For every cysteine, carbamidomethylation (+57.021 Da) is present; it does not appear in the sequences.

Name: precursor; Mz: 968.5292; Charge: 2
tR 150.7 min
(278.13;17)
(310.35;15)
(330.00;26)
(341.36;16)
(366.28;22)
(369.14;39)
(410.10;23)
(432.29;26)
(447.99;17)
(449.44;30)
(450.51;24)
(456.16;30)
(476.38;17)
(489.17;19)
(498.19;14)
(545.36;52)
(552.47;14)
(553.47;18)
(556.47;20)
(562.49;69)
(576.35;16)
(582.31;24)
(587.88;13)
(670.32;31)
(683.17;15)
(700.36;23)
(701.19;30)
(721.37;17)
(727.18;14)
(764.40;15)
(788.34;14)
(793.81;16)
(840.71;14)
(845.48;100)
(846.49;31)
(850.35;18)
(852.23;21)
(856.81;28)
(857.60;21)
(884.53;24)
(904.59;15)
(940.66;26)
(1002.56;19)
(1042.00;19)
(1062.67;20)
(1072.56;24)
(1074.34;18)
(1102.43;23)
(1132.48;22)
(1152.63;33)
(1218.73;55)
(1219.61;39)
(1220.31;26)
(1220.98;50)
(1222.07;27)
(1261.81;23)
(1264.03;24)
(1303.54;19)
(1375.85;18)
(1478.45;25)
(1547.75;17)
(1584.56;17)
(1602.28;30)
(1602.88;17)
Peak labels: 278.13: y2, 432.29: y4-NH3 or a5, 449.44: y4, 545.36: y5-NH3, 562.49: y5, 576.35: a7, 700.36: b8-H2O, 845.48: y8, 846.49: y8 iso1, 1218.73: y11, 1219.61: y11 iso1, 1261.81: b13, 1547.75: y15, 1602.28: b16
Possible identities:
* GLAFASGNPIYGLILNGMK [0.99]
Modifications: none
Chemical formula: C89H142N22O24S
Intensity explained: 33%
Species: Escherichia coli
Neutral mass: 1935.044 Da
Residues the ladder does not order: G1-F4, A5-N8, P9-Y11, G12-L13, M18-K19

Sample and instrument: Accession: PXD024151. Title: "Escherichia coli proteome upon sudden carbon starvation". organism=Escherichia coli. Sample conditions: material: cells. Digestion was done with trypsin. The instrument in this experiment was LTQ Orbitrap Elite; ions were fragmented by CID. The fragment scans are low resolution (about ±0.5 m/z).